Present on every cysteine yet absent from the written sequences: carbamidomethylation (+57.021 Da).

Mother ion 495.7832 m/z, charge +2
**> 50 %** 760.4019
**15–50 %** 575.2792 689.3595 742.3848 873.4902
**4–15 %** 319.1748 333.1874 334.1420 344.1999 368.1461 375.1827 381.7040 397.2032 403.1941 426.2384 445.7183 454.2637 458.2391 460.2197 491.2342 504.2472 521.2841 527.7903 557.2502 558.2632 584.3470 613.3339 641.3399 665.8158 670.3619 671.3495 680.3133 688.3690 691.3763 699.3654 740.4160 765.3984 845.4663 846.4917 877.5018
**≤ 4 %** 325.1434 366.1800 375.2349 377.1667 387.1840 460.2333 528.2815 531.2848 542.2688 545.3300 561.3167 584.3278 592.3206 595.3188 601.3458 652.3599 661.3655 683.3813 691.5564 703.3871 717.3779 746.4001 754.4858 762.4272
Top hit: GKPFGTTALV (0.60); another sequence or form (0.40)
Peak annotations:
504.2472: internal PFGTT
561.3167: y6
575.2792: internal PFGTTA
661.3655: a7
671.3495: b7-H2O
689.3595: b7
742.3848: b8-H2O
760.4019: b8
873.4902: b9

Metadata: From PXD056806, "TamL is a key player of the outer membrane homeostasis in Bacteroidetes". The sample material stems from Flavobacterium johnsoniae. Recorded for this sample: medium: CYE medium. Protease used: trypsin. Acquired on timsTOF Pro.